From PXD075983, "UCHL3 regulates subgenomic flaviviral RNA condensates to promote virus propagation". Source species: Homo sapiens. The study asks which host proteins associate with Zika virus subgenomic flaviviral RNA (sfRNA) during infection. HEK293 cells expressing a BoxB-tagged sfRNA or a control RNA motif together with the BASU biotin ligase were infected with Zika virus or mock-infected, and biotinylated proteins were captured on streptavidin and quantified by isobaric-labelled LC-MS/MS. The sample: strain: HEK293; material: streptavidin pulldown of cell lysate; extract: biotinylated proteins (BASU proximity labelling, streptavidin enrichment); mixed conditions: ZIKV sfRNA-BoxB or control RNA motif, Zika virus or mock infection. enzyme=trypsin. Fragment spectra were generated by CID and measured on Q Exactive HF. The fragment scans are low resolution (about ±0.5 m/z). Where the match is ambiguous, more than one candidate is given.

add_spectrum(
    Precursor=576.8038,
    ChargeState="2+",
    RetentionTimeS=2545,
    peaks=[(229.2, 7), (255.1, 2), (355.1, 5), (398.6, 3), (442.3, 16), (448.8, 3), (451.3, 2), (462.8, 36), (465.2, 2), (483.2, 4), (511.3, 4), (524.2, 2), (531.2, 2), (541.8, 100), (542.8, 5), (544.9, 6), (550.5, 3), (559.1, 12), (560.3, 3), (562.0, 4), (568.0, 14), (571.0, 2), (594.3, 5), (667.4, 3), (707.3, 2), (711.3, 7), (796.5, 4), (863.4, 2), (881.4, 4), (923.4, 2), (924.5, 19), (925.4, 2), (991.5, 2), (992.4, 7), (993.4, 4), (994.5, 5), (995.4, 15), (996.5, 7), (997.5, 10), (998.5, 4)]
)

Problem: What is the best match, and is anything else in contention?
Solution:
1) (+304.21)-C(+57.02)ELSSPR (90%)

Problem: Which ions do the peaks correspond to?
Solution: 255.1 -> y2-NH3, 465.2 -> b1, 559.1 -> y5, 560.3 -> y5 M+1, 568.0 -> p-H2O++, 594.3 -> b2, 707.3 -> b3, 863.4 -> b5-H2O, 881.4 -> b5

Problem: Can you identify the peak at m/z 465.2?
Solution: The ion at m/z 465.2 is b1, corresponding to the first residue (C), charge 1+.